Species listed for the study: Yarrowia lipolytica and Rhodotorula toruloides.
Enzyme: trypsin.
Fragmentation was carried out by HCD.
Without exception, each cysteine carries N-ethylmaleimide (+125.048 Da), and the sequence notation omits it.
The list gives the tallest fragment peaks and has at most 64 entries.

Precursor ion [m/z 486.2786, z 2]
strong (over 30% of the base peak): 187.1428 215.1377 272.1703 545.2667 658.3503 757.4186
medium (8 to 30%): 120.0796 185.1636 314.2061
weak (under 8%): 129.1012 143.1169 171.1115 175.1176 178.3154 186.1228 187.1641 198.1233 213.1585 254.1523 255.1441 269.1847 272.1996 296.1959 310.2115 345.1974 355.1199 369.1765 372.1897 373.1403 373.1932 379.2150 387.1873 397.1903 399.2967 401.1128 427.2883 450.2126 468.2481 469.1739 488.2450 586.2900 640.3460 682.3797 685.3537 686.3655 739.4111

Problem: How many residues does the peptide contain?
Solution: A total of 9 residues.

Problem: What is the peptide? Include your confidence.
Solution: TLVLGTDPR
Certainty: 0.99

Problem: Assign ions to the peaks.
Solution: y2 = 272.1703, a2 = 187.1428, b2 = 215.1377, y7 = 757.4186, y6 = 658.3503, y5 = 545.2667, b3 = 314.2061, internal LV-CO = 185.1636, internal LV = 213.1585, internal LGTD = 387.1873, y1 = 175.1176, y4 = 488.2450, b4 = 427.2883, y2-NH3 = 255.1441, y7-H2O = 739.4111, b3-H2O = 296.1959, a4 = 399.2967, internal LG-CO = 143.1169, y7++ = 379.2150, b7-H2O = 682.3797, y6-H2O = 640.3460, internal LG = 171.1115

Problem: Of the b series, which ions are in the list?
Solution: b2, b3 and b4.

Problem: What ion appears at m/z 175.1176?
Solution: m/z 175.1176 is due to y1, that is, the last residue (R), charge 1+.

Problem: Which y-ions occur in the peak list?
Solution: y1, y2, y4, y5, y6 and y7.